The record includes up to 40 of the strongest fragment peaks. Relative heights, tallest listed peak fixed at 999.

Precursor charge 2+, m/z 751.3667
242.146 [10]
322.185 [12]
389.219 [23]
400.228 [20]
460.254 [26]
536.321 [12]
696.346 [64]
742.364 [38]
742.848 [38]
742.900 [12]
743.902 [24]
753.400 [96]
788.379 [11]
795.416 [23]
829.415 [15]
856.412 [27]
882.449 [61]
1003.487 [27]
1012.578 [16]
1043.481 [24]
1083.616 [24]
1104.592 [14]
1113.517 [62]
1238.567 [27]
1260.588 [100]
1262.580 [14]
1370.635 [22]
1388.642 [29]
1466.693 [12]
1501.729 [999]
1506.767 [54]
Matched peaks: 242.146 = b2, 322.185 = y2, 389.219 = b3, 460.254 = b4, 536.321 = y3, 696.346 = y4, 742.364 = precursor-H2O²⁺, 742.848 = precursor-NH3²⁺, 788.379 = b7-H2O, 795.416 = y5, 882.449 = y6, 1113.517 = y8, 1260.588 = y9, 1370.635 = y10-H2O, 1388.642 = y10, 1501.729 = precursor
Hits:
- IQFAC[Carbamidomethyl]SVC[Carbamidomethyl]K[hydroxyisobutyryl]FR: very likely
PTMs: carbamidomethylation on C5, carbamidomethylation on C8 and hydroxyisobutyrylation on K9
Calculated monoisotopic mass: 1500.7217 Da
Precursor error: -1.9 ppm
Intensity explained: 79%
Cleavages seen: 9 of 10
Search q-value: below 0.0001
Protein match: A-kinase anchor protein 8 (Akap8, Q9DBR0)
Protein positions: 385-395
Observed mass: 1500.719 Da
Order not shown by the fragments: F10-R11

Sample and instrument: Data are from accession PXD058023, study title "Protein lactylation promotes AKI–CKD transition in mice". Sample: Mus musculus. The proteins underwent trypsin digestion. Recorded on timsTOF Pro. The software merged each recognised isotope cluster into one peak at charge 1.